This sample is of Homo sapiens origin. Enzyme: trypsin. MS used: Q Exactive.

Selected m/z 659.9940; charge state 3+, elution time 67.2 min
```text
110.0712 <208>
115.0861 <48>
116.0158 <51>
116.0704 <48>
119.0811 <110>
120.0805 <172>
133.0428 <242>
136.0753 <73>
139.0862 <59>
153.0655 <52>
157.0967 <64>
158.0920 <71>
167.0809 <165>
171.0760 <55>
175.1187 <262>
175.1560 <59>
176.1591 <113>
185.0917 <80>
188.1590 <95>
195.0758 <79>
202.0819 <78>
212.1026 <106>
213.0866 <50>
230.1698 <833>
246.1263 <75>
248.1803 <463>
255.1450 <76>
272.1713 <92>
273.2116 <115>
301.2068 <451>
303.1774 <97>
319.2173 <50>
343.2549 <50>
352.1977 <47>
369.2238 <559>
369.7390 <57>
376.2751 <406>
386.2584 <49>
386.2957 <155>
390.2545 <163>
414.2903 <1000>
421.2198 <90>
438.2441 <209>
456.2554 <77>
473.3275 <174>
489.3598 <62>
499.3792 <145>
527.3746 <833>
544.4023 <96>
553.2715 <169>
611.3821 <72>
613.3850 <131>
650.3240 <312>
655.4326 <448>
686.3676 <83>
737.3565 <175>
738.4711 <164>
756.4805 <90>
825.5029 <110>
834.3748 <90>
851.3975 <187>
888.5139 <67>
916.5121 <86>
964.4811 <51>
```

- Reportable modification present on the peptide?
  Yes, the following: a TMT 6/10/11-plex tag on the N-terminus, carbamidomethylation on C6 and phosphorylation on S12.

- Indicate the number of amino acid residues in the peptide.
  Peptide length = 15 residues.

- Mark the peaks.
  y1 (175.1187), y2 (272.1713), y3 (369.2238), b1 (301.2068), b2 (414.2903), b3 (527.3746), b4 (655.4326), b5 (756.4805), b6 (916.5121), y1-NH3 (158.0920), y2-NH3 (255.1450), y3-NH3 (352.1977), y4-H3PO4 (438.2441), y5-H3PO4 (553.2715), y6-H3PO4 (650.3240), y7-H3PO4 (737.3565), y8-H3PO4 (851.3975), y9-H3PO4 (964.4811), b5-H2O (738.4711), a1 (273.2116), a2 (386.2957), a3 (499.3792), a6 (888.5139), internal SP-CO (157.0967), internal SP-H2O (167.0809), internal SP (185.0917), internal NS (202.0819), internal PD (213.0866), Imm-C(cam) (133.0428), intact tag (230.1698)

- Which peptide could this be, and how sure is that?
  1) [TMT6plex]-ALIQTC[Carbamidomethyl]LNSPDS[Phospho]PPR (95%)

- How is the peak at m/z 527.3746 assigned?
  The peak at m/z 527.3746 belongs to b3, i.e. the first 3 residues (ALI), charge 1+.

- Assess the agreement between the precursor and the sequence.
  The calculated m/z comes out at 659.9937, for an error of +0.4 ppm.

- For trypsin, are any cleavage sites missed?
  No, none.

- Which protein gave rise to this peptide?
  Serum response factor (SRF, P11831), residues 213 to 227.